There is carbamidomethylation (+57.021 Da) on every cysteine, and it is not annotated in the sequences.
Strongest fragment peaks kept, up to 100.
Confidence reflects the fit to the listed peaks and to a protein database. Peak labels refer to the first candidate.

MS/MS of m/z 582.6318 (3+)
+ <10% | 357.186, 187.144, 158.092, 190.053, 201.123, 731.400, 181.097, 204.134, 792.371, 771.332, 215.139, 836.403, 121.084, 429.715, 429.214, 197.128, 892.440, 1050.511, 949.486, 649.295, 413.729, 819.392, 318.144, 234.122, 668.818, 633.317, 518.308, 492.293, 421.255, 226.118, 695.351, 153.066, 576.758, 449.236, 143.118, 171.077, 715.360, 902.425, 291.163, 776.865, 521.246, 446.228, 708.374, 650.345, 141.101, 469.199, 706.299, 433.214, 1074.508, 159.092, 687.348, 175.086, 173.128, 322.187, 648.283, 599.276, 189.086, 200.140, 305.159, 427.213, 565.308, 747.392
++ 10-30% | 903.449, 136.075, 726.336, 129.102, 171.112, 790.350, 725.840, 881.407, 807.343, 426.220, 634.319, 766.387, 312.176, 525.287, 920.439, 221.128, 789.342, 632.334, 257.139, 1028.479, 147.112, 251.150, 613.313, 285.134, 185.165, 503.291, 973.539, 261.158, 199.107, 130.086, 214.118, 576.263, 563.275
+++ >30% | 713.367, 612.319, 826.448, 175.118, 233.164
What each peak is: y1-NH3+ (158.092) | ST-H2O internal (171.077) | a2+ (171.112) | y1+ (175.118) | b2-H2O+ (181.097) | LT-CO internal (187.144) | ST internal (189.086) | LT-H2O internal (197.128) | b2+ (199.107) | VN internal (214.118) | LT internal (215.139) | y2+ (312.176) | y6++ (357.186) | y7++ (413.729) | y3+ (426.220) | b4-H2O+ (429.214) | y4+ (525.287) | y5+ (612.319) | y6-H2O+ (695.351) | y6+ (713.367) | y13-NH3++ (715.360) | b8-H2O+ (789.342) | b8+ (807.343) | y7+ (826.448) | a9+ (892.440) | b9-H2O+ (902.425) | b9+ (920.439)
Best match: TPTFSTDGILTSVNHR
Conf.: 0.99
Modifications: none
Intensity explained: 43%
Cleavages seen: 9 of 15
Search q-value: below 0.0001
Source protein: Cytoplasmic dynein 2 intermediate chain 1 (Dync2i1, Q8C761)
Position in protein: 690-705
Protein's organism: Mus musculus
Neutral mass: 1744.874 Da
Order not fixed by the main ion series: T1-P2, T3-G8
Likely interfering peptide: LFGDVEASLGR/2 at m/z 582.31, with b2+ (261.158) | y5+ (503.291) | y6+ (632.334) | y7+ (731.400) | y9+ (903.449)

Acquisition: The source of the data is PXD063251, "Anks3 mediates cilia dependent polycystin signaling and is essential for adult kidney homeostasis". The sample under study is from Mus musculus. The sample: strain: Pkd1 flox/flox; Pax8rtTA; TetOCre; material: primary kidney cell culture; extract: anti-Anks3 immunoprecipitate, 75 kDa gel band. Proteins were digested with trypsin. What were the spectra measured on? Q Exactive Plus.